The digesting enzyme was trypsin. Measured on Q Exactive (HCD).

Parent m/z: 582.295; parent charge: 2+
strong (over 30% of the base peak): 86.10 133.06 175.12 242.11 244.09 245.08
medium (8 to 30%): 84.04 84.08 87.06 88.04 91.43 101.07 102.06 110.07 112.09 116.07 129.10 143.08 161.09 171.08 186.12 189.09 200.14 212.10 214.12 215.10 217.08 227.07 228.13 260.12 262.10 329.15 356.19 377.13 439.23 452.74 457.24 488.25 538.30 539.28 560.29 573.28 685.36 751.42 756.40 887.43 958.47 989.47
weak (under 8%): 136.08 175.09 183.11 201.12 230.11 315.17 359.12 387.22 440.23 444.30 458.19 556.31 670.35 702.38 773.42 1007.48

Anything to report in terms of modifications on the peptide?
No modifications to list.

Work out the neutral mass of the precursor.
1162.575 Da, where the mass equals 2 times (m/z − 1.00728).

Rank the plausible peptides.
1) STAMAEEIRR - almost certain, 99%

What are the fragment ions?
84.04 E-H2O immonium, 86.10 L/I immonium, 102.06 E immonium, 112.09 R-NH3 immonium, 161.09 a2, 171.08 b2-H2O, 175.12 y1, 189.09 b2, 242.11 b3-H2O, 260.12 b3, 387.22 y6 2+, 444.30 y3, 452.74 y7 2+, 488.25 y8 2+, 573.28 p-H2O 2+, 685.36 y5-NH3, 702.38 y5, 756.40 y6-NH3, 773.42 y6, 887.43 y7-NH3, 958.47 y8-NH3, 989.47 b9